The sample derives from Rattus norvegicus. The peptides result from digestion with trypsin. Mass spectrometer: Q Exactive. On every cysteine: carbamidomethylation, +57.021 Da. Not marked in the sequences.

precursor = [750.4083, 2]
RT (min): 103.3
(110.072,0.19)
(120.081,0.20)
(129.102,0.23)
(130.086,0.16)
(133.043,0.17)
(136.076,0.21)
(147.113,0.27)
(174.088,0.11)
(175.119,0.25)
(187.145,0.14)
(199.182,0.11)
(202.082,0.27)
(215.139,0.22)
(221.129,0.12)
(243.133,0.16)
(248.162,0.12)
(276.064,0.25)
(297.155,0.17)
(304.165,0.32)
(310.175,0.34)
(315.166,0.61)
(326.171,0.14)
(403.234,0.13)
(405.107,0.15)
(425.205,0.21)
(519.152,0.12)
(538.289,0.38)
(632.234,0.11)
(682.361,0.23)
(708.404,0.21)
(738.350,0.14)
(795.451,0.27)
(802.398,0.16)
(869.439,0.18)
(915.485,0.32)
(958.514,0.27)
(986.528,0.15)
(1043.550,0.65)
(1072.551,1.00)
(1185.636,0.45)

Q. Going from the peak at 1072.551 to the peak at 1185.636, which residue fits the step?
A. The distance between the peaks is 113.085, which fits the residue mass of leucine or isoleucine (L/I), 113.084.

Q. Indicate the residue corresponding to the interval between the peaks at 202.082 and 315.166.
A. The interval measures 113.084 and matches leucine or isoleucine (L/I), residue mass 113.084.

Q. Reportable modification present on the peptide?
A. None.

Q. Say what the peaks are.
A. imm H 110.072; imm Y 136.076; a2 174.088; y1 175.119; b2 202.082; int(LE-28) 215.139; int(LE) 243.133; b3-18 297.155; b3 315.166; y5 682.361; y6 795.451; y7 958.514; y8 1072.551; y9 1185.636

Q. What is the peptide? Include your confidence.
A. NSLINYLEQIHR
Probability correct: 0.90

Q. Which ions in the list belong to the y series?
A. y1, y5, y6, y7, y8 and y9.

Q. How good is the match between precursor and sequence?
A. That is an error of +8.5 ppm, since the calculated m/z is 750.4019.

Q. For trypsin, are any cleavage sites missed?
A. None.

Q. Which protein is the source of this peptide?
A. Carboxypeptidase E (Cpe, P15087), residues 363 to 374.